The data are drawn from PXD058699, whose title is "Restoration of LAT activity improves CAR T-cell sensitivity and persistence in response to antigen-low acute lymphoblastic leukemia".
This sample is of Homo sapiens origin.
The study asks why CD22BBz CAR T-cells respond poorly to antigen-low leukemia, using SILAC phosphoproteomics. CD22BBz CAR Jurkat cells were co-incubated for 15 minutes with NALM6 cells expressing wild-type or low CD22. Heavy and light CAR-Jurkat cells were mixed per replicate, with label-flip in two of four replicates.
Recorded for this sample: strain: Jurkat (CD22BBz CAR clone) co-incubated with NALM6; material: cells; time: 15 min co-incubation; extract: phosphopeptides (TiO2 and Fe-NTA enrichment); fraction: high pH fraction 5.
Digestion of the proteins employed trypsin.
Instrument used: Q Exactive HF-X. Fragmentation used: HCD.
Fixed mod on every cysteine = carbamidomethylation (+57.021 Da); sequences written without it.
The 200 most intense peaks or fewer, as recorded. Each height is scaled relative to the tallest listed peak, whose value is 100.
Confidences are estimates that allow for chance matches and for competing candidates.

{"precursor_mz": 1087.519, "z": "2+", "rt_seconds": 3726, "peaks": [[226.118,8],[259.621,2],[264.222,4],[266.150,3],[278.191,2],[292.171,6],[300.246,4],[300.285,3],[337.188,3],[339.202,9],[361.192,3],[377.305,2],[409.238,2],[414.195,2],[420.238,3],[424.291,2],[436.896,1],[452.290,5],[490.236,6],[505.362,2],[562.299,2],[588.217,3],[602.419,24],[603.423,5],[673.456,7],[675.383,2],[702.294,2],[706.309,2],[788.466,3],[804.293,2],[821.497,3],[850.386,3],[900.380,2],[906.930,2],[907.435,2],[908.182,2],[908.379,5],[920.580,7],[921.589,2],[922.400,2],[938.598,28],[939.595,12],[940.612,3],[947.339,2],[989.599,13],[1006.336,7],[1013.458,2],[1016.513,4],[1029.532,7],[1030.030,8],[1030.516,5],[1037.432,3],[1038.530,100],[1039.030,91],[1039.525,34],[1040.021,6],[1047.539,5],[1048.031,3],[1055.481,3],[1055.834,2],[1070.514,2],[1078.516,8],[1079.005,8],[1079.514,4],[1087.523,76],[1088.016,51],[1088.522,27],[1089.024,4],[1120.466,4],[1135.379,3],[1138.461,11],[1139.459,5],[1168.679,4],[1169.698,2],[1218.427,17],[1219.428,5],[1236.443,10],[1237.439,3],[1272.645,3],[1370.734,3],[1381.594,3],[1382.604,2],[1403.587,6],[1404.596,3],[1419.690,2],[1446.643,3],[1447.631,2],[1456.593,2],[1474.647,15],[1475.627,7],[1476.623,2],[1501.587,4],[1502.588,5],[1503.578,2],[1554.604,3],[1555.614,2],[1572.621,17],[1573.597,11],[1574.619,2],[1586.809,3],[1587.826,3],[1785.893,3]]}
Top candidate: R(+6)ES(ph)ESESDETPPAAPQLIK(+4) - 98%
Monoisotopic mass: 2173.0185 Da; Intensity explained: 80%; Bonds covered: 11 of 18; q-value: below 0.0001; Taxon: Homo sapiens; Precursor neutral mass: 2173.023 Da; Order taken from the database: R1-E2, S3-E4, S5-E6, S7-D8, P11-A13, I18-K19
Annotation:
264.222: y2
377.305: y3
505.362: y4
602.419: y5
673.456: y6
938.598: y9
1168.679: y11
1370.734: y13
1586.809: y15
292.171: b2
588.217: b4
804.293: b6
1006.336: b8
1135.379: b9
1236.443: b10
1501.587: b13
1572.621: b14
361.192: b3-98
490.236: b4-98
706.309: b6-98
908.379: b8-98
1037.432: b9-98
1138.461: b10-98
1218.427: b10-18
1403.587: b13-98
702.294: b13-98^2
1474.647: b14-98
1554.604: b14-18
850.386: b16-98^2
906.930: b17-98^2
1038.530: p-98^2
1078.516: p-18^2
1087.523: p^2
226.118: internal PQ
266.150: internal PPA
337.188: internal PPAA
339.202: internal PQL
452.290: internal PQLI
562.299: internal PPAAPQ
603.423: y5+i
907.435: b17-98^2+i
939.595: y9+i
1039.030: p-98^2+i
1039.525: p-98^2+2i
1040.021: p-98^2+3i
1088.016: p^2+i
1088.522: p^2+2i
1089.024: p^2+3i
1139.459: b10-98+i
1219.428: b10-18+i
1237.439: b10+i
1404.596: b13-98+i
1502.588: b13+i
1503.578: b13+2i
1555.614: b14-18+i